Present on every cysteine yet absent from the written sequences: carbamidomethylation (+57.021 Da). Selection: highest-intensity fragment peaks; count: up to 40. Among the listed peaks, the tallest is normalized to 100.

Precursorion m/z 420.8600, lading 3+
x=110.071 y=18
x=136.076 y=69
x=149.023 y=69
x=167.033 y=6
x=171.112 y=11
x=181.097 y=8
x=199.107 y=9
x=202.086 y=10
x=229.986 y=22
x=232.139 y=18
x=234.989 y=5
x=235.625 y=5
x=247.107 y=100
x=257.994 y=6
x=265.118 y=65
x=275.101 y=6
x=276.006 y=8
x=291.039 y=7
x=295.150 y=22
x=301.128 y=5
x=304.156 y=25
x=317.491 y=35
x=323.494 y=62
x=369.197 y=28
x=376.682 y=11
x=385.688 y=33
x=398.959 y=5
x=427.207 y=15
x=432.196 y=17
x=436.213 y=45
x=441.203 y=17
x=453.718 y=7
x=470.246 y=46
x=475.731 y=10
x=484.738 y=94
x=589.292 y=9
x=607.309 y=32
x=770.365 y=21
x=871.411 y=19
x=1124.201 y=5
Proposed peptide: EYPTYHTHGR [very likely, 90%]
Modifications: none
Calculated mass: 1259.5683 Da
Error: -8.0 ppm
Cleavages seen: 7 of 9
Source protein: Mucin-1 (MUC1, P15941)
Residues whose order the peaks leave open: E1-Y2, G9-R10
What each peak is:
x=110.071 y=18 <imm. H>
x=136.076 y=69 <imm. Y>
x=149.023 y=69 <unassigned>
x=167.033 y=6 <unassigned>
x=171.112 y=11 <int PT-CO>
x=181.097 y=8 <int PT-H2O>
x=199.107 y=9 <int PT>
x=202.086 y=10 <unassigned>
x=229.986 y=22 <unassigned>
x=232.139 y=18 <y(2)>
x=234.989 y=5 <unassigned>
x=235.625 y=5 <y(4)^2+>
x=247.107 y=100 <unassigned>
x=257.994 y=6 <unassigned>
x=265.118 y=65 <a(2)>
x=275.101 y=6 <b(2)-H2O>
x=276.006 y=8 <unassigned>
x=291.039 y=7 <unassigned>
x=295.150 y=22 <y(5)-H2O^2+>
x=301.128 y=5 <int YH>
x=304.156 y=25 <y(5)^2+>
x=317.491 y=35 <unassigned>
x=323.494 y=62 <y(8)^3+>
x=369.197 y=28 <y(3)>
x=376.682 y=11 <y(6)-H2O^2+>
x=385.688 y=33 <y(6)^2+>
x=398.959 y=5 <unassigned>
x=427.207 y=15 <y(7)-H2O^2+>
x=432.196 y=17 <unassigned>
x=436.213 y=45 <y(7)^2+>
x=441.203 y=17 <unassigned>
x=453.718 y=7 <unassigned>
x=470.246 y=46 <y(4)>
x=475.731 y=10 <y(8)-H2O^2+>
x=484.738 y=94 <y(8)^2+>
x=589.292 y=9 <y(5)-H2O>
x=607.309 y=32 <y(5)>
x=770.365 y=21 <y(6)>
x=871.411 y=19 <y(7)>
x=1124.201 y=5 <unassigned>

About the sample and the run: The sample analysed here came from Homo sapiens. Ion dissociation was performed by HCD.